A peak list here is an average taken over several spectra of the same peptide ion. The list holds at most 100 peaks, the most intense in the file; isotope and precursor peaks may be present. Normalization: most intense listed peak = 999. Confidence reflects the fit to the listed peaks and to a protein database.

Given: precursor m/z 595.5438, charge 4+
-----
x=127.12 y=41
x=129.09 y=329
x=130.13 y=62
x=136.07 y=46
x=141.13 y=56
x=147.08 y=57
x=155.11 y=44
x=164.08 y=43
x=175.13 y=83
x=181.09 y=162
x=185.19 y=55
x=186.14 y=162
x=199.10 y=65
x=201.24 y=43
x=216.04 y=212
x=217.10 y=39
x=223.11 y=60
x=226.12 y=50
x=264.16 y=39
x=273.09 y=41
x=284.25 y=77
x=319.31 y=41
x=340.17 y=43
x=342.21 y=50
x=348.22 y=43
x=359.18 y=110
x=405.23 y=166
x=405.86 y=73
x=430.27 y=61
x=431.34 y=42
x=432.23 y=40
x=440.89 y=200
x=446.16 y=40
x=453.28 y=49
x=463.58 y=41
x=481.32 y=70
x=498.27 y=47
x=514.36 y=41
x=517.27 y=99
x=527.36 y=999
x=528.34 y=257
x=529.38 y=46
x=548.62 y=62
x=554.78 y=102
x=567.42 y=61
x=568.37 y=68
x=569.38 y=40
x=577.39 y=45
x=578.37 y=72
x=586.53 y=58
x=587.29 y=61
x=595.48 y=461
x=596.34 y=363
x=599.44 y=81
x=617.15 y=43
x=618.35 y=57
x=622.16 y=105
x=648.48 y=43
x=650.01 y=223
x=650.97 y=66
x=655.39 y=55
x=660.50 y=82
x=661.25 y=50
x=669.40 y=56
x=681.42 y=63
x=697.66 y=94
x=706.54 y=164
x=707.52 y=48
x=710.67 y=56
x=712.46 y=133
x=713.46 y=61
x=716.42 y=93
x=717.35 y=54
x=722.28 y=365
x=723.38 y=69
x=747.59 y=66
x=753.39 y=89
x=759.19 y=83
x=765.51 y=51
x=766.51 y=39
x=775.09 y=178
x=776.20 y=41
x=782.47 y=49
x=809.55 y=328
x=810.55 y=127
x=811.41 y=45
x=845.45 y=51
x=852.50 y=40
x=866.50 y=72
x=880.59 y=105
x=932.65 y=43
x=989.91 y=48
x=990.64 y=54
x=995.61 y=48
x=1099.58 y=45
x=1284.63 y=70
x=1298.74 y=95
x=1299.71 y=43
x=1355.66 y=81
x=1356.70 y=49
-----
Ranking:
* SQGQDSDIHITTTDAPGKPAPSR - very high, 99%
Molecular formula: C98H159N31O38
Calculated monoisotopic mass: 2378.1462 Da
Bond coverage: 18 of 22
Residues the ladder does not order: S1-Q2, S6-D7, P21-S22
Peak labels: y1 175.13 | b2-NH3 199.10 | b2 or y4(2+) 216.04 | b3 273.09 | y3-NH3 342.21 | y3 359.18 | y8(2+) 405.23 | y4 430.27 | y9(2+) 440.89 | y15(3+) 517.27 | y5 527.36 | y5 M+1 528.34 | y16(3+) 554.78 | y12(2+) 599.44 | y18(3+) 622.16 | y13(2+) 650.01 | y6 655.39 | y19(3+) 660.50 | y14(2+) 706.54 | y7 712.46 | y7 M+1 713.46 | y21-H2O(3+) or y21-NH3(3+) 716.42 | y21(3+) 722.28 | y15(2+) 775.09 | y8 809.55 | y8 M+1 810.55 | y9 880.59 | y18(2+) 932.65 | y10 995.61 | y13 1298.74 | y13 M+1 1299.71

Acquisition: Sample origin: Zea mays. Tandem mass spectra were obtained by HCD. The fragment scans are low resolution (about ±0.5 m/z).